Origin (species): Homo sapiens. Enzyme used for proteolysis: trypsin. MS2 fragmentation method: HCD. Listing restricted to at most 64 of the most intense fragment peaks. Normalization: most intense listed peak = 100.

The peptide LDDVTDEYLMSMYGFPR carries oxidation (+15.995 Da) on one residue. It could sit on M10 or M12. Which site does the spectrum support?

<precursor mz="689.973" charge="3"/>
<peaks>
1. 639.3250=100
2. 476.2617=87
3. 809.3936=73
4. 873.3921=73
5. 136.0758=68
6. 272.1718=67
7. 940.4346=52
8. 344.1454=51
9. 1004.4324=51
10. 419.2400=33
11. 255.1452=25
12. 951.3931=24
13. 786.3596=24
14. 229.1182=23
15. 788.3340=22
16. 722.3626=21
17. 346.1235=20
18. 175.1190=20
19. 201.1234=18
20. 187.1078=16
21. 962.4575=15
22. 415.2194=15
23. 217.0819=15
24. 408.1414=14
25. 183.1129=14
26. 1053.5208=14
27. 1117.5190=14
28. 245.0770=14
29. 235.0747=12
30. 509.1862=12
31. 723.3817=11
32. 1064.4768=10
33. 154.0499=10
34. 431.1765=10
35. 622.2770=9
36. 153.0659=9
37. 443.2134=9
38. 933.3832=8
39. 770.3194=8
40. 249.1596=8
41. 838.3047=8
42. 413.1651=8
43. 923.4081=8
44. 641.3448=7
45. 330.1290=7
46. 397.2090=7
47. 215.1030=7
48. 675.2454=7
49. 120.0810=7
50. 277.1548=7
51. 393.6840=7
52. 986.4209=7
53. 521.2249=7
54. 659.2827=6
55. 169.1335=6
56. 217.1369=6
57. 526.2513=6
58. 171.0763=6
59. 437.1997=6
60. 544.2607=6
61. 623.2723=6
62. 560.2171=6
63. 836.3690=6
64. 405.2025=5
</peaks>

The peptide is LDDVTDEYLMSM[Oxidation]YGFPR, with the modification on M12. It is M12, and not M10, that fits y6(2+) at 393.6840, y6 at 786.3596 and y7 at 873.3921.

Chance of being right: 99%
Fragment ions:
639.33	y5
476.26	y4
809.39	y7-CH4SO
873.39	y7
136.08	Y immonium
272.17	y2
940.43	y8-CH4SO
344.15	b3
1004.43	y8
419.24	y3
255.15	y2-NH3
951.39	b8
786.36	y6
229.12	b2
788.33	b7
722.36	y6-CH4SO
346.12	int TDE
175.12	y1
201.12	a2
187.11	int DV-CO
415.22	a4
217.08	int TD
408.14	int DEY
1053.52	y9-CH4SO
1117.52	y9
245.08	int DE
235.07	int SM[Oxidation]
509.19	int TDEY
1064.48	b9
431.18	int DDVT
443.21	b4
933.38	b8-H2O
770.32	b7-H2O
249.16	int YL-CO
330.13	int DDV
215.10	int DV
120.08	F immonium
277.15	int YL
393.68	y6(2+)
986.42	y8-H2O
521.22	int DEYL
659.28	b6
526.25	b5-H2O
437.20	y7(2+)
544.26	b5
405.20	y7-CH4SO(2+)